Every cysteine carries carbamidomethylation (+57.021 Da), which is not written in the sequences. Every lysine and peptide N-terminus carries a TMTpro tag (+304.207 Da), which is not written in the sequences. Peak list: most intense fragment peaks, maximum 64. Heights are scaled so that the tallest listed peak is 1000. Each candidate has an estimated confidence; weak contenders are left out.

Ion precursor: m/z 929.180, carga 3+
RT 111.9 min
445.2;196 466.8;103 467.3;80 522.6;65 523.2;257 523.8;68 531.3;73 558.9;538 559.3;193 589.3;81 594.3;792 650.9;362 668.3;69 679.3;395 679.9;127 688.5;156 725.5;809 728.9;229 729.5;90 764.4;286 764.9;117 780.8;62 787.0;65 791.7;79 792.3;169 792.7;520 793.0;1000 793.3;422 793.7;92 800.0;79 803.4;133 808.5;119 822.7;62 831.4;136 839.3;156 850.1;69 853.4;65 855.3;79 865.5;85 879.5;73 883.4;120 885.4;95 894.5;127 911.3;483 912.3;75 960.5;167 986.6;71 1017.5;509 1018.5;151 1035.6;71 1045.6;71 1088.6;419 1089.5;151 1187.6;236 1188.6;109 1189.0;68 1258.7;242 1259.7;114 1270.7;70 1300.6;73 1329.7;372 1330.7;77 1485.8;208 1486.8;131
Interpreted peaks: {"y5": 531.3, "y6": 668.3, "y7": 831.4, "y8": 960.5, "y9": 1017.5, "y10": 1088.6, "y11": 1187.6, "y12": 1258.7, "y13": 1329.7, "y15": 1485.8, "b4": 589.3, "b5": 688.5, "b6": 803.4, "b7++": 466.8, "b8": 1045.6, "b9++": 558.9, "b11++": 650.9, "b13++": 728.9, "b14++": 764.4, "b17++": 885.4, "b24++": 1270.7, "y11++ or b10++": 594.3, "y9 iso1": 1018.5, "y10 iso1": 1089.5, "y11 iso1": 1188.6, "y12 iso1": 1259.7, "y13 iso1": 1330.7, "y15 iso1": 1486.8}
Peptide call: AAAAVDELAALGVAAVAGEYHSVVAR
Confidence in the match: firm
Modifications: only the fixed ones
Chemical formula: C117[13C]7H202N32[15N]2O38
Share of listed intensity explained: 48%
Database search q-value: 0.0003
From protein: High-affinity leucine-specific transport system, periplasmic binding protein LivK (KY5_7736, A0A291QMN8)
Position in protein: 76-101
Precursor neutral mass: 2784.518 Da
Order not fixed by the main ion series: A1-A4, A10-L11, G12-V13, S22-V24, A25-R26

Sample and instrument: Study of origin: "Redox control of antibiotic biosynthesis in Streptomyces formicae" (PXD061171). The sample material stems from Streptomyces formicae. Recorded for this sample: material: whole-cell biomass; medium: SFM agar; time: 5 days growth. Digestion enzyme: trypsin. Measured on Orbitrap Eclipse (CID). Fragment tolerance: 0.5 m/z.